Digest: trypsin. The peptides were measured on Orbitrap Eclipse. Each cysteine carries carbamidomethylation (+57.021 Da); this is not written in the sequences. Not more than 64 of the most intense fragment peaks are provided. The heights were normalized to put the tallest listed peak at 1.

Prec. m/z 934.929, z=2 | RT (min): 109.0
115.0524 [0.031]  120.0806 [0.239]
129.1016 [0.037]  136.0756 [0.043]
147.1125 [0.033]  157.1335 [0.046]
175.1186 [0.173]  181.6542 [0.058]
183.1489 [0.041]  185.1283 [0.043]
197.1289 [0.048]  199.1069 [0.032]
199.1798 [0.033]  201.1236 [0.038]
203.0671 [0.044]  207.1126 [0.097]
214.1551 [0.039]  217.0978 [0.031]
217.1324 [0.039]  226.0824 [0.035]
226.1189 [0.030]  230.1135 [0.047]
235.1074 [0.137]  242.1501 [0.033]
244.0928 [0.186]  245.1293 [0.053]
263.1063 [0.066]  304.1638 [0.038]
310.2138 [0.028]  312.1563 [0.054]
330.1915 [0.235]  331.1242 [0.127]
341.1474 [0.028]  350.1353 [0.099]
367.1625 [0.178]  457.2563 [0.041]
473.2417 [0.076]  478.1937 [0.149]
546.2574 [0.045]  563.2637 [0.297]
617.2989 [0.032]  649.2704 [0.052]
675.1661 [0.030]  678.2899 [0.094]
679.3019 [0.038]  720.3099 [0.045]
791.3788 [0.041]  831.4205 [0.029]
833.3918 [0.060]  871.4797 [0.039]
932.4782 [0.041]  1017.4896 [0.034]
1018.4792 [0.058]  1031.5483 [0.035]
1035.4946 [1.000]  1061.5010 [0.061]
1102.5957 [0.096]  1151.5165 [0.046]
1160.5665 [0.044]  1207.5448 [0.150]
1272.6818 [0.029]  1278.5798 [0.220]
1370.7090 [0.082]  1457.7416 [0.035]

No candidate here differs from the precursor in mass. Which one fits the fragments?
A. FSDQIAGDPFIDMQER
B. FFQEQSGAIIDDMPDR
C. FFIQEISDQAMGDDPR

A, peptide FSDQIAGDPFIDMQER. Count of matched b and y ions: 11 for A, 1 for B and 1 for C.

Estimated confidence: confident, 99%
Assigned peaks:
- imm. F, 120.0806
- int IA-CO, 157.1335
- y1, 175.1186
- int IA, 185.1283
- int SD, 203.0671
- a2, 207.1126
- int QI-CO, 214.1551
- b2-H2O, 217.0978
- int PF-CO, 217.1324
- b2, 235.1074
- int QI, 242.1501
- int DQ, 244.0928
- int PF, 245.1293
- y2, 304.1638
- int SDQ, 331.1242
- int AGDP, 341.1474
- b3, 350.1353
- int DPFI, 473.2417
- b4, 478.1937
- y4, 563.2637
- y5, 678.2899
- y6, 791.3788
- y8-H2O, 1017.4896
- y8, 1035.4946
- y10, 1207.5448
- y11, 1278.5798